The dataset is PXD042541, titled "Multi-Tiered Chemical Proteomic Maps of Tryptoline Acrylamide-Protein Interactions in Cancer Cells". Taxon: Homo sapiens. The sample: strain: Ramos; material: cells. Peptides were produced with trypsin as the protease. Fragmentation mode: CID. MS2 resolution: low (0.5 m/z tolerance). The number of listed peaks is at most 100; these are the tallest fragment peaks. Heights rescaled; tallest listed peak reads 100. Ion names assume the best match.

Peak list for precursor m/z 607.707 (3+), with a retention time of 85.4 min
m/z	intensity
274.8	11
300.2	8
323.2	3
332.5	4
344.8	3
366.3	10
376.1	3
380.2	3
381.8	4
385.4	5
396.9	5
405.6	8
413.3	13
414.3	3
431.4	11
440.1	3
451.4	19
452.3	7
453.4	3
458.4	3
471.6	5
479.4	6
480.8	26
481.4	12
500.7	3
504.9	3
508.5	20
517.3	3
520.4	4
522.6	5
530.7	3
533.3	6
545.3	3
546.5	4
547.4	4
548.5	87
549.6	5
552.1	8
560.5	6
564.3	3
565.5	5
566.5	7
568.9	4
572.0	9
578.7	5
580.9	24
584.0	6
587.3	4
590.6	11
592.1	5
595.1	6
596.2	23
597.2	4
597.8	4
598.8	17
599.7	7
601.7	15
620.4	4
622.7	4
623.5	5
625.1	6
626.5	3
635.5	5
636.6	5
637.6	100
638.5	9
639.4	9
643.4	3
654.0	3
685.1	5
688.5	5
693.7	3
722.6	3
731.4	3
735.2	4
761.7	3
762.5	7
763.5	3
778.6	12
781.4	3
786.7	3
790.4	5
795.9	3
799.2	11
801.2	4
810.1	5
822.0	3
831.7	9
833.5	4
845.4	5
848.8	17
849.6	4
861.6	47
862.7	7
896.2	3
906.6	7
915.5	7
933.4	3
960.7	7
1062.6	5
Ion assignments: 451.4 (y1+), 548.5 (y2+), 274.8 (y2++), 960.7 (y6+), 480.8 (y6++), 762.5 (b5+), 861.6 (b6+), 431.4 (b6++), 580.9 (b9++), 637.6 (b10++), 572.0 (b9-H2O++), 601.7 (p-H2O+++), 452.3 (y1+ isotope), 549.6 (y2+ isotope), 763.5 (b5+ isotope), 862.7 (b6+ isotope)
Call: [TMTpro]-SASLVVPSDIPK[TMTpro] - strong, 90%
Mods: a TMTpro tag on the N-terminus and a TMTpro tag on K12 | Formula: C70[13C]14H143N15[15N]4O24 | Monoisotopic mass: 1820.0904 Da | Intensity explained: 44% | Bonds covered: 5 of 11 | Protein's organism: Homo sapiens | Observed mass: 1820.099 Da